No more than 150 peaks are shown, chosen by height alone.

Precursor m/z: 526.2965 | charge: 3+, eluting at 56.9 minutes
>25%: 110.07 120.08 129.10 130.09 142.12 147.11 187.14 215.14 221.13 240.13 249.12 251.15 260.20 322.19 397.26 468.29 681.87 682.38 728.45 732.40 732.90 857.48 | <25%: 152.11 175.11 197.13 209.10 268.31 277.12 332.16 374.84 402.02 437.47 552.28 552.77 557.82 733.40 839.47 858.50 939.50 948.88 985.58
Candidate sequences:
1. ITTFEKEFLAHIK (99%)
Chemical formula: C75H117N17O20
Calculated mass: 1575.8661 Da
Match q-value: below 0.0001
Order taken from the database: T3-F4, F8-L9
Interpreted peaks:
m/z 147.11: y1
m/z 260.20: y2
m/z 397.26: y3
m/z 468.29: y4
m/z 728.45: y6
m/z 857.48: y7
m/z 985.58: y8
m/z 557.82: y9++
m/z 681.87: y11++
m/z 732.40: y12++
m/z 215.14: b2
m/z 129.10: y1-H2O
m/z 130.09: y1-NH3
m/z 839.47: y7-H2O
m/z 197.13: b2-H2O
m/z 187.14: a2
m/z 209.10: int. AH
m/z 221.13: int. TF-CO
m/z 249.12: int. TF
m/z 251.15: int. HI
m/z 277.12: int. FE
m/z 322.19: int. LAH
m/z 110.07: immonium H
m/z 120.08: immonium F
m/z 682.38: y11++ 13C
m/z 732.90: y12++ 13C
m/z 733.40: y12++ 13C2

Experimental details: Sample organism: Diaphorina citri. The protease used was trypsin. Spectrometer: Q Exactive.